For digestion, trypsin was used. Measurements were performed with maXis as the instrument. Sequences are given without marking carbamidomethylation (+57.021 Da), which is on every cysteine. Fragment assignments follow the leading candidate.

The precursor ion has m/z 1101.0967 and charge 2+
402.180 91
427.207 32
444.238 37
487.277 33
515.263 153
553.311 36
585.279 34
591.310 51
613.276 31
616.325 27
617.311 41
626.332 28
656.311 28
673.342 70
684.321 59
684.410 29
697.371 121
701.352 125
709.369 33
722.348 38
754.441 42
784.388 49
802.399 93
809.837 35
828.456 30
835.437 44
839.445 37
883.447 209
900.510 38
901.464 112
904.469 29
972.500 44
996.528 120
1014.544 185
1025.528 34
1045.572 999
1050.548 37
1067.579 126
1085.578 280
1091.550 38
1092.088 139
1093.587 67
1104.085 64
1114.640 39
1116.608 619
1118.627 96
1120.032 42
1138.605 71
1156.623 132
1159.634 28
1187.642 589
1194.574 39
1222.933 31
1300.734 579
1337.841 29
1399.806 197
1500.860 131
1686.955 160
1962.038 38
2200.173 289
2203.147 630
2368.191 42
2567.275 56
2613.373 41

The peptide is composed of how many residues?
20 residues.

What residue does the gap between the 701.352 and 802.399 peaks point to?
The observed gap, 101.047, agrees with the residue mass of threonine (T), 101.048.

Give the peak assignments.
[(591.310, "y(5)"), (722.348, "y(6) +M"), (835.437, "y(7) +L"), (1045.572, "y(9) +PL"), (1116.608, "y(10) +A"), (1187.642, "y(11) +A"), (1300.734, "y(12) +L"), (1399.806, "y(13) +V"), (1500.860, "y(14) +T"), (1686.955, "y(15) +W"), (900.510, "y(16)^2 +L"), (402.180, "b(4)"), (515.263, "b(5) +L"), (701.352, "b(6) +W"), (802.399, "b(7) +T"), (901.464, "b(8) +V"), (1014.544, "b(9) +L"), (1085.578, "b(10) +A"), (1156.623, "b(11) +A"), (684.321, "b(6)-NH3"), (784.388, "b(7)-H2O"), (883.447, "b(8)-H2O"), (996.528, "b(9)-H2O"), (1067.579, "b(10)-H2O"), (1138.605, "b(11)-H2O"), (1092.088, "precursor-H2O^2")]

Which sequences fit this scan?
AQMALWTVLAAPLLMSTDLR
Match probability: 99%
Could also be: none in contention

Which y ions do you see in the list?
y5, y6, y7, y9, y10, y11, y12, y13, y14, y15 and y16.

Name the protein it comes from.
Alpha-N-acetylgalactosaminidase (NAGA, P17050), residues 268 to 287.

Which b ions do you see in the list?
b4, b5, b6, b7, b8, b9, b10 and b11.

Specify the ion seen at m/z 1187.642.
Ion: y(11). m/z: 1187.642. Corresponds to the last 11 residues (AAPLLMSTDLR), charge 1+.